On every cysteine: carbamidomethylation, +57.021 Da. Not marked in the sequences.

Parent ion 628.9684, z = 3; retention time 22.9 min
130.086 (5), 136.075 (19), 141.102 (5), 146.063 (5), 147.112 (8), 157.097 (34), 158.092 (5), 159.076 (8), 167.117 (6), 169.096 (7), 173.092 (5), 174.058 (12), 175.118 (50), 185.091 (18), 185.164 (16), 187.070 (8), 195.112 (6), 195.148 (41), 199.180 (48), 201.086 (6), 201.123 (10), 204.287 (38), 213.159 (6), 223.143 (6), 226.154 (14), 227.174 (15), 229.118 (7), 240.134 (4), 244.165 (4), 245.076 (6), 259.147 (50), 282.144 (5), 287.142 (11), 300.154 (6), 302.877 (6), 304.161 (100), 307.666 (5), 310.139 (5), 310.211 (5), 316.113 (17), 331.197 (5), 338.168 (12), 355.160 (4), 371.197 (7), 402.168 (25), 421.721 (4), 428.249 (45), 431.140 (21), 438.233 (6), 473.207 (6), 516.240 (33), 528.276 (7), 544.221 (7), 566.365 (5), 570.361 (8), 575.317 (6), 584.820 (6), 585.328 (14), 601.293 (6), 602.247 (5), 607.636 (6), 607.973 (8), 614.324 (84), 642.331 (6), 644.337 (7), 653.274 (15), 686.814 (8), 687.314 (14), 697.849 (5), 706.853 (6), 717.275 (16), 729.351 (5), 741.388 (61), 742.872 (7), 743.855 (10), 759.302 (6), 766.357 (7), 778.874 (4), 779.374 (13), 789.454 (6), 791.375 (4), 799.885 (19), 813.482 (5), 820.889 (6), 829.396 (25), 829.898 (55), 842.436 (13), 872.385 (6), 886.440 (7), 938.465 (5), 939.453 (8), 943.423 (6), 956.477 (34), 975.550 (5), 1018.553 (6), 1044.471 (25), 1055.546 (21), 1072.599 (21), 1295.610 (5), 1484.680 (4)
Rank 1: (+42.01)-MLDAEDIVNTPKPDER
Confidence in the match: highly likely, 85%
Other candidates: anything else, less likely, 15%
Modified residues: acetylation on the N-terminus; Mass error: -5.4 ppm; Bond coverage: 14 of 15; Organism: Mus musculus
Annotation: y1 (175.118) | y2 (304.161) | y4 (516.240) | y5 (644.337) | y6 (741.388) | y6++ (371.197) | y7 (842.436) | y7++ (421.721) | y8 (956.477) | y9 (1055.546) | y9++ (528.276) | y10++ (584.820) | y11++ (642.331) | y12++ (706.853) | y14++ (799.885) | b1 (174.058) | b2 (287.142) | b3 (402.168) | b4 (473.207) | b5 (602.247) | b6 (717.275) | b14++ (791.375) | y1-NH3 (158.092) | y8-H2O (938.465) | y8-NH3 (939.453) | y12-H2O++ (697.849) | a1 (146.063) | a2 (259.147) | int LDA (300.154) | int DAE (316.113) | int IVNT (428.249) | int DAED (431.140) | int PKPD (438.233)

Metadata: The sample under study is from Mus musculus. Co-immunoprecipitation proteomics from mouse hearts to examine interaction partners of BCKDH complex component DBT and of MCCA in wild type versus mitolnc-deficient mice. Specific antibody pull-downs are compared with IgG control pull-downs, with three biological replicates per group, each analysed as several runs. Proteins were digested with trypsin. Spectra from Q Exactive, fragmentation method HCD.